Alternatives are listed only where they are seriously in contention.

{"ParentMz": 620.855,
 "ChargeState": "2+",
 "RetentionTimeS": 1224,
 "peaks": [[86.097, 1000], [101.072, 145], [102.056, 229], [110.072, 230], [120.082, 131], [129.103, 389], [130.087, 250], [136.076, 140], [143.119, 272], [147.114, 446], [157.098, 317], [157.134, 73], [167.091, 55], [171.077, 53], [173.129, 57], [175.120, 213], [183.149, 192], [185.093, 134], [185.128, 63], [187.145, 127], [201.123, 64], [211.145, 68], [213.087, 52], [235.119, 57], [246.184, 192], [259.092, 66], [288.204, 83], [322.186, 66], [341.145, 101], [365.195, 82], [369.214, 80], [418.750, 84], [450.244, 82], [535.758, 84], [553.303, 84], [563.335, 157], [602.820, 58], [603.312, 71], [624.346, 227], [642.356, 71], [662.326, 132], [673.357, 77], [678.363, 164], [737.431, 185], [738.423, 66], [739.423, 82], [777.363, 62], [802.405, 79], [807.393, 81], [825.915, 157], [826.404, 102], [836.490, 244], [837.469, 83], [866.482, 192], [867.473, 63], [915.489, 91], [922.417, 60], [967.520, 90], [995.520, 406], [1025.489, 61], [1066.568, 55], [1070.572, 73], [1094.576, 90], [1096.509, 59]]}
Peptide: (cam)-RLPEAIEEVK
Estimated confidence: doubtful, 35%
Next best: RLPE(cam)AIEEVK [doubtful, 20%]; other [tentative, 45%]
Neutral mass: 1239.695 Da
Interpreted peaks under the best match:
  147.114 y1 +K
  246.184 y2 +V
  553.303 b4
  624.346 b5 +A
  737.431 b6 +I
  369.214 b6++
  866.482 b7 +E
  995.520 b8 +E
  1094.576 b9 +V
  129.103 y1-H2O
  130.087 y1-NH3
  967.520 a8
  86.097 imm(L/I)
  102.056 imm(E)

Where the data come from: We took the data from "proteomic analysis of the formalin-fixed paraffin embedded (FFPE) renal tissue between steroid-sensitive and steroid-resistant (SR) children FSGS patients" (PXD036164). Source species: Homo sapiens. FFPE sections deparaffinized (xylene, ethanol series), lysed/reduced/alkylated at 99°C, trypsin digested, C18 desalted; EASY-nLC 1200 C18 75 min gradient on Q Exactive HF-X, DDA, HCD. Recorded for this sample: material: kidney biopsy, formalin-fixed paraffin-embedded; clinical group: focal segmental glomerulosclerosis (children). Proteolysis: trypsin. Fragmentation: HCD.